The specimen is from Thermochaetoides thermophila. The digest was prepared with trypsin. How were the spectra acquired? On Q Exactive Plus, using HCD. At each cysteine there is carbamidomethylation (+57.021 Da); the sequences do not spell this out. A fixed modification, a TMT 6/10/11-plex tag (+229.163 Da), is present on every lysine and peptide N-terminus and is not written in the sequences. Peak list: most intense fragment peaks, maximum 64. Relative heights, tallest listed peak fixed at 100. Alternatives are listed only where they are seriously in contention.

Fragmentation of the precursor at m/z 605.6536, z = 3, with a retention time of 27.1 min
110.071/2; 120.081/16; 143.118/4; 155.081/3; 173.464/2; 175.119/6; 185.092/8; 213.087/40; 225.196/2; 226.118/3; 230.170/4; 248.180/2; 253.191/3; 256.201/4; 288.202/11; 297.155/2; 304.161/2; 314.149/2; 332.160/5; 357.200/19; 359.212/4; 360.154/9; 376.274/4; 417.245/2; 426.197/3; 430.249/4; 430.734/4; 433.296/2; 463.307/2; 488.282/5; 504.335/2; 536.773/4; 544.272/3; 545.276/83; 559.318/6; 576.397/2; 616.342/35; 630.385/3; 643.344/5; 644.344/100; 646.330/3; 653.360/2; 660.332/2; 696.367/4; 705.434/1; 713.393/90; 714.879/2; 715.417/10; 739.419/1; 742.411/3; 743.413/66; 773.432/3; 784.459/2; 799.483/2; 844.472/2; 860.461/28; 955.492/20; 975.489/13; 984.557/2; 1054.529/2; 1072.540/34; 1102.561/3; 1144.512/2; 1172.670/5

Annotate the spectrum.
175.119: y1
288.202: y2
417.245: y3
488.282: y4
559.318: y5
616.342: y6
713.393: y7
357.200: y7++
860.461: y8
430.734: y8++
975.489: y9
1072.540: y10
536.773: y10++
359.212: b1
430.249: b2
545.276: b3
644.344: b4
743.413: b5
955.492: b7
1102.561: b8
696.367: y7-NH3
1054.529: y10-H2O
715.417: a5
155.081: internal-PG
185.092: internal-PD-CO
213.087: internal-PD
226.118: internal-PGA
297.155: internal-PGAA
360.154: internal-PDF
426.197: internal-PGAAE
120.081: F immonium
230.170: whole tag

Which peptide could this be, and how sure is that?
EADVVPDFPGAAELR (confidence 99%)